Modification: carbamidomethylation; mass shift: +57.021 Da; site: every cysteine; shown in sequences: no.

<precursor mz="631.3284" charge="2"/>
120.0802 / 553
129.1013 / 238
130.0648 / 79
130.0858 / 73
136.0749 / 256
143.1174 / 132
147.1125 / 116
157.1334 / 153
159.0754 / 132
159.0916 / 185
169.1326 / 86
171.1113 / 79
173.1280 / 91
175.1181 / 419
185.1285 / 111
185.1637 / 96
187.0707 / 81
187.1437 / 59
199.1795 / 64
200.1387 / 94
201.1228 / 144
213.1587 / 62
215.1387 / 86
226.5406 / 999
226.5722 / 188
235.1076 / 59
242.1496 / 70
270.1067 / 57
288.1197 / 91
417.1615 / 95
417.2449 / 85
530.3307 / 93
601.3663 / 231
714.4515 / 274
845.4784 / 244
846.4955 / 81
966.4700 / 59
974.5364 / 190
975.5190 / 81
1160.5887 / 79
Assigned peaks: 159.0754 (b2) | 175.1181 (y1) | 270.1067 (b3-H2O) | 288.1197 (b3) | 417.1615 (b4) | 417.2449 (y3) | 530.3307 (y4) | 601.3663 (y5) | 714.4515 (y6) | 845.4784 (y7) | 974.5364 (y8) | 1160.5887 (y10)
Call: TGEEMLALLER
Probability: 99%
Theoretical neutral mass: 1260.6384 Da | Mass error: +3.1 ppm | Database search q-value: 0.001 | Order not shown by the fragments: L9-E10

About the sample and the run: Sample details: material: tomb wall material. The peptides result from digestion with trypsin. Analysis was carried out on Orbitrap Exploris 480.